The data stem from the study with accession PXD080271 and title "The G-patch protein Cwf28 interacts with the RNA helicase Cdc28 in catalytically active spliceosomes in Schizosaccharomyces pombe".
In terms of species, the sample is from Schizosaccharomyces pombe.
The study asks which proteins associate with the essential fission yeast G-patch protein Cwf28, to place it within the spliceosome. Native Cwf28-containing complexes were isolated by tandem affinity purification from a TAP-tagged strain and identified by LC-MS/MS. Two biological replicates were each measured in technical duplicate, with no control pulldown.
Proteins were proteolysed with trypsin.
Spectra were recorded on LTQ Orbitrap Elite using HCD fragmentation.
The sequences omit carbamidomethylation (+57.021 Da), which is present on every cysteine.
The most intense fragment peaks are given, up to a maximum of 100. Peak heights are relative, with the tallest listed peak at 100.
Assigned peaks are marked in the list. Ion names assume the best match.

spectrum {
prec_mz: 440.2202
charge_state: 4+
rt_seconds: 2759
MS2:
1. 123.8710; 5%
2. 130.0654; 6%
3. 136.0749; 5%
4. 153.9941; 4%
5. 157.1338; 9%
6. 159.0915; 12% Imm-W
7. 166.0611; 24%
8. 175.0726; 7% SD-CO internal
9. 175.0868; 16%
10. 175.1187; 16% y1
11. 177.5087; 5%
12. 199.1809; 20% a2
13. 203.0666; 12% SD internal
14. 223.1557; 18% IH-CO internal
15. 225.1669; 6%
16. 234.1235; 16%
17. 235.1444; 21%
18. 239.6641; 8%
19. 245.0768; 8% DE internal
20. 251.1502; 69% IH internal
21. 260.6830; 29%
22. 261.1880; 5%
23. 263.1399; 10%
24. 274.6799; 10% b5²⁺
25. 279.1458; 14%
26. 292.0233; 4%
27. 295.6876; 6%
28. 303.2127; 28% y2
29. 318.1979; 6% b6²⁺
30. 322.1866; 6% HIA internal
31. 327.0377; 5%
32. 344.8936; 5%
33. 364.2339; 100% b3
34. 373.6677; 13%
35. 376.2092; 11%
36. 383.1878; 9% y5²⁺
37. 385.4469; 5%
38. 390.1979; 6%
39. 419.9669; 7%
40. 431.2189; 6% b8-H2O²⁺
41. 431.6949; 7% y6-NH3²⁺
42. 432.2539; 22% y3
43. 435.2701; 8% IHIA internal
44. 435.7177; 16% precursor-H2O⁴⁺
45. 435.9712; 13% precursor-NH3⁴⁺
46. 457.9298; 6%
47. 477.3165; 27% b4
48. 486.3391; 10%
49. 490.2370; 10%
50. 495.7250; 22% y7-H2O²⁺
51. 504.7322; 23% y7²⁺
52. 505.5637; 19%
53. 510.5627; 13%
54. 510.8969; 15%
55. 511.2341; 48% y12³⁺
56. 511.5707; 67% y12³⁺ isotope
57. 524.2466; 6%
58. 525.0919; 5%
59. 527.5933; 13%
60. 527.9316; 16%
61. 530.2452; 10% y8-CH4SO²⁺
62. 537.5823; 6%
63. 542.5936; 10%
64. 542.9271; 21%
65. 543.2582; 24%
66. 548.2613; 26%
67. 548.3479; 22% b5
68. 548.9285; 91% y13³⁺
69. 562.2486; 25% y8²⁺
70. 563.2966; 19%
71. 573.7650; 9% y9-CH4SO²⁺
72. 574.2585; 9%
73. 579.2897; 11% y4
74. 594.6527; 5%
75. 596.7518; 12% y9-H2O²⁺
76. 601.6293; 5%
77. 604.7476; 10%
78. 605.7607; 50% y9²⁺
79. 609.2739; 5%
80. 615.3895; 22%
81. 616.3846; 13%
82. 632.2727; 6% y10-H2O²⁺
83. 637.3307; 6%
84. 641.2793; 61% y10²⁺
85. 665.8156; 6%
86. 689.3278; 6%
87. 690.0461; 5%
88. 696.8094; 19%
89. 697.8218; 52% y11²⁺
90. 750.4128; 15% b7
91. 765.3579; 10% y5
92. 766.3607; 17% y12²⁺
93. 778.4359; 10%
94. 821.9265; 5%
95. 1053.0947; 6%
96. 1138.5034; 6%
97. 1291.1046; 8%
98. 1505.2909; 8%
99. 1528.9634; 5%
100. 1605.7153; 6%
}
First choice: IIHIASDENWM[Oxidation]EKR (95%)
Chemical formula: C76H120N22O24S | Matched intensity: 61% | Bonds covered: 12 of 13 | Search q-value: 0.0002 | From protein: Pre-mRNA-splicing factor cwf28 (cwf28, O43031) | Position in protein: 55-68 | Species: Schizosaccharomyces pombe | Order not fixed by the main ion series: E8-N9